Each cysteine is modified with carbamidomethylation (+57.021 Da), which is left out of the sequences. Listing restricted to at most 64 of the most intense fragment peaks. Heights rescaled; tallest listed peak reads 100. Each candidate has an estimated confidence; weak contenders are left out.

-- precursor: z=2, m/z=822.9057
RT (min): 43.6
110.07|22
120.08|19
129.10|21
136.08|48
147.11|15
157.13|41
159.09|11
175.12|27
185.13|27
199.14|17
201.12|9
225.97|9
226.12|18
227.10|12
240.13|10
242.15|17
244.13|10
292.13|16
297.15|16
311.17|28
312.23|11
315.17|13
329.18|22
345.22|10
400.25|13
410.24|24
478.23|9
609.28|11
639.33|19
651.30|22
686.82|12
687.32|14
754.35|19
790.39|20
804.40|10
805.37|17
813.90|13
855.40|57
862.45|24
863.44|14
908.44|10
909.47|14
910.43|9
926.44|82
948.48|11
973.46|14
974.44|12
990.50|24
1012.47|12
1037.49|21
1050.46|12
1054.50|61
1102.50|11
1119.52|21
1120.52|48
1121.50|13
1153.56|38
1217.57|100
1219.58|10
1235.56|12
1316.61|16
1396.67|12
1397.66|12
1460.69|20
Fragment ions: F immonium = 120.08, Y immonium = 136.08, a2 = 157.13, y1 = 175.12, b2 = 185.13, int(GSV-H2O) = 226.12, b3 = 242.15, int(GSV) = 244.13, int(YQ) = 292.13, b4-H2O = 311.17, b4 = 329.18, y3 = 345.22, b5-H2O = 410.24, int(SVYQ) = 478.23, y10^2+ = 609.28, y5 = 639.33, y6 = 754.35, p-H2O^2+ = 813.90, y7 = 855.40, y8-H2O = 908.44, y8 = 926.44, y9-CH4SO = 990.50, y9-NH3 = 1037.49, y9 = 1054.50, b11 = 1153.56, y10 = 1217.57, y11 = 1316.61, y13 = 1460.69
Best candidate: AIGSVYQATDFM[Oxidation]GIR, very strong
Mods: oxidation on M12; Molecular formula: C72H113N19O23S; Theoretical neutral mass: 1643.7977 Da; Mass error: -0.5 ppm; Cleavages seen: 12 of 14; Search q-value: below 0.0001; Taxon: Scophthalmus maximus; Neutral mass: 1643.797 Da

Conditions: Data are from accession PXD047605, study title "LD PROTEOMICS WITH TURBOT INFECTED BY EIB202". Sample organism: Scophthalmus maximus. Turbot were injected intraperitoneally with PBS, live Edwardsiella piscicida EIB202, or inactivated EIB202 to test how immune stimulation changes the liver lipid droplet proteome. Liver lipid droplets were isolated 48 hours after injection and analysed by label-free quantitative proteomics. Conditions of this sample: material: liver lipid droplets; time: 48 hours post-injection; treatment: PBS injection (control). The enzyme used for digestion was trypsin. Mass spectrometer Q Exactive HF, fragmentation HCD.